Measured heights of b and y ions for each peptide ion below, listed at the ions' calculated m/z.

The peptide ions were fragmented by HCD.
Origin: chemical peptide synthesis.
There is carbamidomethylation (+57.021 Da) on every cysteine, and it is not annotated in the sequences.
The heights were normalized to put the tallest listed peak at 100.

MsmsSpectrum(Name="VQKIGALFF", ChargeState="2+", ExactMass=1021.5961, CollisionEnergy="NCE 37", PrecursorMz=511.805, peaks={166.086: (100, "y1"), 228.134: (35, "b2"), 313.155: (56, "y2"), 355.732: (1, "b7^2+"), 356.229: (7, "b3"), 398.242: (7, "y7^2+"), 469.313: (13, "b4"), 597.372: (26, "b6"), 667.381: (2, "y6"), 710.456: (25, "b7"), 795.476: (25, "y7"), 857.524: (3, "b8"), 923.535: (4, "y8")})

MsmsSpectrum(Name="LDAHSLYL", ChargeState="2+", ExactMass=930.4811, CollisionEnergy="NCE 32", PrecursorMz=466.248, peaks={132.102: (100, "y1"), 219.111: (1, "b4^2+"), 229.118: (11, "b2"), 262.627: (2, "b5^2+"), 295.165: (37, "y2"), 300.155: (1, "b3"), 437.214: (24, "b4"), 524.246: (88, "b5"), 632.340: (3, "y5"), 637.330: (63, "b6"), 703.377: (4, "y6"), 800.394: (23, "b7"), 818.404: (7, "y7")})

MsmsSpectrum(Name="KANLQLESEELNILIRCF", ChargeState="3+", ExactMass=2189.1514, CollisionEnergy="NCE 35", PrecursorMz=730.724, peaks={166.086: (23, "y1"), 200.139: (16, "b2"), 314.182: (3, "b3"), 326.117: (14, "y2"), 354.697: (2, "y5^2+"), 399.229: (3, "b7^2+"), 411.239: (2, "y6^2+"), 427.266: (8, "b4"), 442.745: (2, "b8^2+"), 482.218: (46, "y3"), 507.267: (4, "b9^2+"), 555.325: (13, "b5"), 571.788: (8, "b10^2+"), 595.302: (66, "y4"), 628.330: (2, "b11^2+"), 668.409: (12, "b6"), 685.352: (4, "b12^2+"), 708.386: (100, "y5"), 741.894: (4, "b13^2+"), 797.452: (18, "b7"), 821.470: (31, "y6"), 884.484: (9, "b8"), 933.028: (4, "b16^2+"), 935.513: (37, "y7"), 1013.526: (20, "b9"), 1048.597: (7, "y8"), 1142.569: (31, "b10"), 1177.640: (2, "y9"), 1255.653: (5, "b11"), 1369.696: (5, "b12")})

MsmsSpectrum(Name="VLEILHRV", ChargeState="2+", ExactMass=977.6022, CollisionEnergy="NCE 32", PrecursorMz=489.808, peaks={118.086: (3, "y1"), 213.160: (35, "b2"), 262.669: (2, "y4^2+"), 274.187: (7, "y2"), 319.211: (5, "y5^2+"), 342.202: (18, "b3"), 383.732: (11, "y6^2+"), 411.246: (27, "y3"), 431.269: (1, "b7^2+"), 440.274: (23, "y7^2+"), 455.286: (2, "b4"), 524.330: (44, "y4"), 637.414: (48, "y5"), 705.429: (1, "b6"), 766.457: (100, "y6"), 879.541: (19, "y7")})